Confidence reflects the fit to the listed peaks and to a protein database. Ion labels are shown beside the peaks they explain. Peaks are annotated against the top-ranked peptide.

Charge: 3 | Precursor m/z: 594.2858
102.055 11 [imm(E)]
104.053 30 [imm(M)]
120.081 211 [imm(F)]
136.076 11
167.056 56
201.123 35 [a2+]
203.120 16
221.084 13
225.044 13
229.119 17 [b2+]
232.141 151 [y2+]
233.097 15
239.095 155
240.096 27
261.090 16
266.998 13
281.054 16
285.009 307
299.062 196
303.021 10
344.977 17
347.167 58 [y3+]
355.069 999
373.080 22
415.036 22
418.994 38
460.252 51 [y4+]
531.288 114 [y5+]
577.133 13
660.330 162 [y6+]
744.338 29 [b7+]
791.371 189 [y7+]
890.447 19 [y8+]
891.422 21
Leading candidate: VEEDSLAFVMEAIDGR
Reliability: 0.99
PTMs: none | Mass error: +0.4 ppm | Share of listed intensity explained: 35% | Cleavages seen: 9 of 15 | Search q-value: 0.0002 | Taxon: Trypanosoma brucei | Precursor neutral mass: 1779.836 Da | Order not fixed by the main ion series: V1-E2, E3-A7, G15-R16

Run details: Sample organism: Trypanosoma brucei. Experimental condition: material: cells; time: bloodstream form. Digestion: trypsin. Data acquired on Q Exactive. Multiply charged fragments may be listed at their singly charged m/z, since the data were charge-deconvoluted.